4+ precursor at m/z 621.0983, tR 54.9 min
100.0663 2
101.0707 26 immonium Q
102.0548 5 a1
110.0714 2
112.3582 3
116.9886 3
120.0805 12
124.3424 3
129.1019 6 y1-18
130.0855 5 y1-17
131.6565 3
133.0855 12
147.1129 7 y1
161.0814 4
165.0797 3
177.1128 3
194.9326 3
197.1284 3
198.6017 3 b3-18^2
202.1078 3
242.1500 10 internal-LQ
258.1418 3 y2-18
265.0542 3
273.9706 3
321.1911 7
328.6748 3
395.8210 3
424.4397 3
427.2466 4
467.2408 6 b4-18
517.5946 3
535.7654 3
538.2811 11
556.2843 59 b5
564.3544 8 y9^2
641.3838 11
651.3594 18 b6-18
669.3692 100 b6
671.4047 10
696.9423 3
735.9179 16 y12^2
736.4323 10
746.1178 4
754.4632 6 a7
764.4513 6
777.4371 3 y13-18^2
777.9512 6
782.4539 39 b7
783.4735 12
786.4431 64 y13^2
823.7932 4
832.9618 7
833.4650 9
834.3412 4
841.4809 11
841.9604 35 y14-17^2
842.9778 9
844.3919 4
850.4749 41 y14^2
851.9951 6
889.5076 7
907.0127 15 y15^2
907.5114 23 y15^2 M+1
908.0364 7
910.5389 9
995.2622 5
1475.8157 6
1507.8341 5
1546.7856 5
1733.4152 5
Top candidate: EQRAAILQTEVDALRLRLEEK
Est. probability: 90%
Modifications: none | Explained intensity: 65% | Bonds covered: 7 of 20

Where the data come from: Sample species: Homo sapiens. Digested with trypsin. Note that fragmentation was by HCD.